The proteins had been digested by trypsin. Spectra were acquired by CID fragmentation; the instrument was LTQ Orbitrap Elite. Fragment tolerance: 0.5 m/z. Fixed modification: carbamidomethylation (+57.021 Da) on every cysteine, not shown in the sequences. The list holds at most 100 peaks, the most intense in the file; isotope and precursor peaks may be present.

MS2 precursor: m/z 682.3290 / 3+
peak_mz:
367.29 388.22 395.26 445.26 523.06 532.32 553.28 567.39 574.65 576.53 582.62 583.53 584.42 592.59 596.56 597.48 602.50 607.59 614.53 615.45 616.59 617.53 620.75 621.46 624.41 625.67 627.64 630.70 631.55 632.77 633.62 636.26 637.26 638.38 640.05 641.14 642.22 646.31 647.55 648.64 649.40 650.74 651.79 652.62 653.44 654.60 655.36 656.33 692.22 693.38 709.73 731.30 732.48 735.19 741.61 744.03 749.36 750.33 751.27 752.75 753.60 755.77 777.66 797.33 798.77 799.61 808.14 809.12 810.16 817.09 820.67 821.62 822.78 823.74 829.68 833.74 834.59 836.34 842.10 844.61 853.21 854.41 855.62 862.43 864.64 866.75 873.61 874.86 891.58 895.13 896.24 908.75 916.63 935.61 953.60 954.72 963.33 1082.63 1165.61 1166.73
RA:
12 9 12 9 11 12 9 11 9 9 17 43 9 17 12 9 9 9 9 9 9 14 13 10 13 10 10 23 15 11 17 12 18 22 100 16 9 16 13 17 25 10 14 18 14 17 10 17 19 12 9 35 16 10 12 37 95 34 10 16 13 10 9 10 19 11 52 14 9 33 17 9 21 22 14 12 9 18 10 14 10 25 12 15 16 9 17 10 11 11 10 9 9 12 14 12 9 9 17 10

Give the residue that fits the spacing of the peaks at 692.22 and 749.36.
The gap comes to 57.14. The residue that fits is glycine (G), residue mass 57.02.

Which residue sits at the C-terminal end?
H, histidine.

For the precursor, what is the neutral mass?
2043.965 Da, from (m/z − 1.00728) × 3.

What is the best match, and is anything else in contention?
EGIIQEALVETIGCSGMTH
Match confidence: secure, 99%

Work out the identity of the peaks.
y3 = 388.22, y4 = 445.26, y5 = 532.32, b11-H2O++ = 583.53, b12-H2O++ = 640.05, y6 = 692.22, y14-H2O++ = 744.03, y7 = 749.36, y7 M+1 = 750.33, y15++ = 817.09, b16++ = 829.68, b8 = 854.41, y8 = 862.43, y16++ = 873.61, b17++ = 895.13, b9 = 953.60, y9 = 963.33, b10 = 1082.63

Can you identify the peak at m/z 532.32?
The signal at m/z 532.32 is annotated y5: the last 5 residues (SGMTH), charge 1+.

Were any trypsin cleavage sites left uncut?
No site was missed.

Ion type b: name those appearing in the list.
b8, b9, b10, b16 and b17.

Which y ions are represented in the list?
y3, y4, y5, y6, y7, y8, y9, y15 and y16.